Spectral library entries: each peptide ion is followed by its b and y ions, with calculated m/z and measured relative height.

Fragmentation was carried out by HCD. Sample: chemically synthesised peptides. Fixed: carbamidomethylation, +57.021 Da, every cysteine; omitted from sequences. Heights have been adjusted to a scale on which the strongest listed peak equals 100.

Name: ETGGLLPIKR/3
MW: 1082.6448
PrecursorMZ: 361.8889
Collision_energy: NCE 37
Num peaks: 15
175.119 25 y1
231.098 1 b2
257.179 22 y4 2+
303.214 11 y2
313.721 6 y5 2+
345.140 1 b4
370.263 1 y6 2+
398.774 1 y7 2+
416.298 15 y3
427.285 1 y8 2+
513.351 100 y4
626.435 14 y5
739.519 2 y6
796.540 1 y7
853.562 1 y8

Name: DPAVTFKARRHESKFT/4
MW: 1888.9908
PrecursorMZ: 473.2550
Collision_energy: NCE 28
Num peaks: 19
120.066 6 y1
213.087 13 b2
267.134 3 y2
284.124 13 b3
383.193 2 b4
469.593 3 y11 3+
470.253 1 b12 3+
503.276 33 y12 3+
536.299 50 y13 3+
541.962 1 b14 3+
559.978 100 y14 3+
566.305 1 y9 2+
590.985 3 b15 3+
592.329 12 y15 3+
630.352 1 y10 2+
703.886 2 y11 2+
754.410 8 y12 2+
803.944 2 y13 2+
839.463 1 y14 2+

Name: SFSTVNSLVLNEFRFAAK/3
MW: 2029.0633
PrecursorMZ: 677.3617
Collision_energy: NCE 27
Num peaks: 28
147.113 2 y1
218.150 2 y2
235.108 22 b2
289.187 1 y3
322.140 4 b3
423.187 1 b4
436.255 1 y4
491.759 1 y8 2+
522.256 1 b5
548.301 1 y9 2+
592.357 1 y5
597.835 2 y10 2+
654.377 2 y11 2+
697.893 6 y12 2+
739.425 1 y6
754.915 26 y13 2+
804.449 17 y14 2+
836.415 1 b8
854.973 21 y15 2+
868.468 1 y7
898.489 100 y16 2+
972.023 1 y17 2+
982.510 3 y8
1095.595 5 y9
1194.663 3 y10
1307.747 1 y11
1394.779 1 y12
1508.822 1 y13

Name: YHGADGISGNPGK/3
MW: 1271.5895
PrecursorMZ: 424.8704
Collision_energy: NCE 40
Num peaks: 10
147.113 27 y1
204.134 30 y2
301.130 41 b2
301.187 100 y3
358.151 14 b3
415.230 8 y4
429.188 8 b4
472.251 17 y5
559.283 49 y6
601.237 37 b6

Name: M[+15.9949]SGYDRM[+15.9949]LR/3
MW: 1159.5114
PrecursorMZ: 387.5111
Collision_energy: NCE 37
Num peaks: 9
175.119 100 y1
235.075 4 b2
288.203 34 y2
296.173 24 y4 2+
353.687 39 y5 2+
435.219 31 y6 2+
463.729 17 y7 2+
507.245 6 y8 2+
706.366 4 y5

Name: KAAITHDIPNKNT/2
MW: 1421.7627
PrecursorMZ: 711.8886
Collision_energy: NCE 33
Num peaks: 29
120.066 4 y1
200.139 7 b2
234.108 10 y2
271.176 12 b3
362.203 22 y3
369.201 6 b7 2+
384.261 24 b4
425.743 6 b8 2+
476.246 6 y4
485.308 9 b5
531.291 6 b10 2+
573.299 67 y5
595.338 19 b11 2+
612.323 3 y11 2+
622.367 13 b6
647.841 3 y12 2+
652.359 41 b12 2+
686.383 14 y6
737.394 58 b7
801.410 8 y7
850.478 100 b8
938.469 10 y8
947.531 4 b9
1039.517 14 y9
1061.574 25 b10
1152.601 3 y10
1189.669 6 b11
1223.638 4 y11
1294.675 3 y12

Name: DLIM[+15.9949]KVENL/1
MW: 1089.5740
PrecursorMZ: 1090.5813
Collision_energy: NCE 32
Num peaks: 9
229.118 44 b2
342.202 74 b3
489.238 58 b4
602.351 50 y5
617.333 29 b5
716.401 100 b6
749.386 18 y6
845.444 53 b7
959.487 16 b8

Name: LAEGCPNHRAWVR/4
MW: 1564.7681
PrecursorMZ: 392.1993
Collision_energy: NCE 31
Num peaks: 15
175.119 17 y1
185.128 7 b2
274.187 2 y2
344.206 5 y5 2+
345.858 9 y8 3+
399.202 3 y9 3+
412.736 13 y6 2+
418.209 2 y10 3+
460.267 2 y3
469.757 12 y7 2+
518.283 100 y8 2+
531.304 9 y4
598.299 11 y9 2+
626.809 94 y10 2+
691.331 20 y11 2+